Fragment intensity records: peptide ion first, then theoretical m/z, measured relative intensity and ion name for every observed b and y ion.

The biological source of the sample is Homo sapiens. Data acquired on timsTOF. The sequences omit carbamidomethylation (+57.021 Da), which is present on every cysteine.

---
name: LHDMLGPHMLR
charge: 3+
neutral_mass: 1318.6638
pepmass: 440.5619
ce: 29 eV
mz: [251.150, 278.655, 288.203, 327.181, 355.692, 412.234, 419.243, 477.754, 497.218, 535.268, 556.302, 603.797, 610.302, 653.355, 667.323, 710.377, 823.461, 1069.528]
y: [0.904, 0.667, 0.506, 1.000, 0.961, 0.859, 0.481, 0.532, 0.269, 0.596, 0.846, 0.385, 0.359, 0.711, 0.596, 0.461, 0.423, 0.154]
ion: ["b2", "y4++", "y2", "y5++", "y6++", "y7++", "y3", "y8++", "b4", "y9++", "y4", "y10++", "b5", "y5", "b6", "y6", "y7", "y9"]

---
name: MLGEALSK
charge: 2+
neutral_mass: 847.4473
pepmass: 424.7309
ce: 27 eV
mz: [234.145, 302.153, 347.229, 418.266, 547.309, 604.330, 702.349, 717.414]
y: [0.296, 0.265, 0.283, 0.508, 0.187, 1.000, 0.131, 0.283]
ion: ["y2", "b3", "y3", "y4", "y5", "y6", "b7", "y7"]

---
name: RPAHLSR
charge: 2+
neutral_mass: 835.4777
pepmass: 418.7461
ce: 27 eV
mz: [462.257, 512.294, 575.341, 583.331, 662.373, 680.384]
y: [1.000, 0.824, 0.177, 0.202, 0.773, 0.697]
ion: ["b4", "y4", "b5", "y5", "b6", "y6"]

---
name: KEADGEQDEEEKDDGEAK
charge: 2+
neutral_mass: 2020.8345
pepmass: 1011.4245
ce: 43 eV
mz: [404.214, 444.209, 519.241, 630.273, 1002.401]
y: [0.548, 0.339, 1.000, 0.469, 0.583]
ion: ["y4", "b4", "y5", "b6", "b9"]

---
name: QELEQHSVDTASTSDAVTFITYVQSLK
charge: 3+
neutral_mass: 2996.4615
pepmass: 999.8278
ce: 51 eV
mz: [258.108, 371.193, 475.287, 476.279, 574.356, 619.786, 628.294, 663.302, 737.419, 765.353, 786.419, 814.855, 838.467, 850.374, 899.908, 950.432, 951.453, 951.551, 1066.480, 1098.619, 1167.528, 1199.667, 1238.565, 1325.597]
y: [0.179, 0.346, 0.340, 0.442, 0.128, 1.000, 0.263, 0.417, 0.135, 0.622, 0.365, 0.558, 0.353, 0.744, 0.513, 0.833, 0.237, 0.295, 0.301, 0.199, 0.244, 0.872, 0.558, 0.468]
ion: ["b2", "b3", "y4", "y8++", "y5", "b11++", "b5", "b12++", "y6", "b6", "y14++", "b15++", "y7", "b16++", "b17++", "b18++", "b8", "y8", "b9", "y9", "b10", "y10", "b11", "b12"]

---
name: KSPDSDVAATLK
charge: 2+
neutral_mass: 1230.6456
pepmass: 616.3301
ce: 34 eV
mz: [216.134, 260.197, 361.245, 428.214, 432.282, 503.319, 602.387, 630.273, 717.414, 729.341, 800.378, 804.446, 871.416, 919.473, 972.463, 1016.526, 1085.547, 1103.558]
y: [0.237, 0.273, 0.103, 0.178, 0.253, 0.530, 0.478, 0.656, 0.474, 0.514, 0.285, 0.775, 0.174, 0.502, 0.304, 1.000, 0.399, 0.506]
ion: ["b2", "y2", "y3", "b4", "y4", "y5", "y6", "b6", "y7", "b7", "b8", "y8", "b9", "y9", "b10", "y10", "b11", "y11"]

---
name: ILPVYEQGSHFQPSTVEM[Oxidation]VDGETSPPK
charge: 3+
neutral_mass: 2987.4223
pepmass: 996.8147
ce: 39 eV
mz: [529.298, 658.341, 715.362, 715.403, 1137.521, 1166.052]
y: [0.602, 0.265, 0.451, 1.000, 0.690, 0.566]
ion: ["y5", "y6", "y7", "b6", "y21++", "b21++"]

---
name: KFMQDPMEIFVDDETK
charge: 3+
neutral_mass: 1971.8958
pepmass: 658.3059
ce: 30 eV
mz: [374.178, 377.203, 407.211, 427.201, 439.699, 483.743, 492.230, 504.220, 535.270, 560.762, 607.257, 634.296, 650.297, 662.310, 706.325, 747.349, 798.857, 849.373, 853.394, 863.379, 878.390, 966.478, 1007.432, 1095.521, 1120.517]
y: [0.397, 0.288, 0.255, 0.511, 0.462, 0.630, 0.533, 0.576, 0.196, 0.293, 0.717, 0.299, 0.489, 0.451, 0.560, 0.299, 0.288, 0.538, 1.000, 0.299, 0.587, 0.272, 0.505, 0.272, 0.196]
ion: ["b6++", "y3", "b3", "y7++", "b7++", "y8++", "y4", "b8++", "b4", "b9++", "y5", "b10++", "b5", "y11++", "y6", "b6", "b13++", "y14++", "y7", "b14++", "b7", "y8", "b8", "y9", "b9"]

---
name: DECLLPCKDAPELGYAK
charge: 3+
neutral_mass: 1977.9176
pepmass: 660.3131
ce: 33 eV
mz: [389.211, 405.107, 438.235, 508.731, 518.192, 546.290, 551.319, 626.306, 674.832, 731.374, 777.414, 848.451, 867.931, 888.359, 963.478, 1091.573, 1131.481, 1202.518, 1348.657]
y: [0.486, 0.459, 0.395, 0.234, 0.445, 0.156, 0.468, 0.399, 0.527, 1.000, 0.303, 0.193, 0.362, 0.211, 0.087, 0.550, 0.050, 0.156, 0.041]
ion: ["y7++", "b3", "y4", "b8++", "b4", "y10++", "y5", "y11++", "y12++", "y13++", "y7", "y8", "y15++", "b7", "y9", "y10", "b9", "b10", "y12"]

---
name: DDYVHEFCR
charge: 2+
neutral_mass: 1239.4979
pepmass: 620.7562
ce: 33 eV
mz: [335.150, 394.124, 482.218, 493.193, 611.261, 630.252, 748.320, 759.294, 847.388, 1010.451]
y: [0.176, 0.429, 0.288, 0.094, 1.000, 0.200, 0.695, 0.017, 0.211, 0.078]
ion: ["y2", "b3", "y3", "b4", "y4", "b5", "y5", "b6", "y6", "y7"]

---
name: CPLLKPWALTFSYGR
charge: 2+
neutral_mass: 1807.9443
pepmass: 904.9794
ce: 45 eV
mz: [232.140, 258.091, 371.175, 395.204, 482.236, 484.259, 612.354, 629.304, 709.407, 730.352, 843.436, 895.486, 914.473, 966.523, 1079.607, 1100.552, 1180.655, 1197.605, 1325.700, 1327.723, 1414.755, 1438.784, 1551.868, 1648.921]
y: [0.041, 0.069, 1.000, 0.026, 0.082, 0.637, 0.464, 0.027, 0.023, 0.068, 0.107, 0.024, 0.176, 0.049, 0.029, 0.115, 0.016, 0.488, 0.095, 0.060, 0.019, 0.037, 0.021, 0.020]
ion: ["y2", "b2", "b3", "y3", "y4", "b4", "b5", "y5", "b6", "y6", "y7", "b7", "y8", "b8", "b9", "y9", "b10", "y10", "y11", "b11", "b12", "y12", "y13", "y14"]

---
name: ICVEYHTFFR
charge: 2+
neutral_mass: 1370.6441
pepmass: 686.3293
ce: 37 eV
mz: [274.122, 373.190, 502.233, 707.362, 870.426, 999.468, 1098.537]
y: [0.234, 0.448, 0.324, 1.000, 0.345, 0.290, 0.614]
ion: ["b2", "b3", "b4", "y5", "y6", "y7", "y8"]

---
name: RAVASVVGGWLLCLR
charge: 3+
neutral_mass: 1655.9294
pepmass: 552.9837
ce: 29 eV
mz: [448.234, 485.283, 561.318, 584.352, 674.402, 683.420, 740.441, 797.463, 860.481, 917.503, 974.524, 983.542, 1073.592]
y: [0.530, 0.126, 0.349, 1.000, 0.554, 0.861, 0.512, 0.404, 0.145, 0.578, 0.229, 0.253, 0.331]
ion: ["y3", "b5", "y4", "b6", "y5", "b7", "b8", "b9", "y6", "y7", "y8", "b10", "y9"]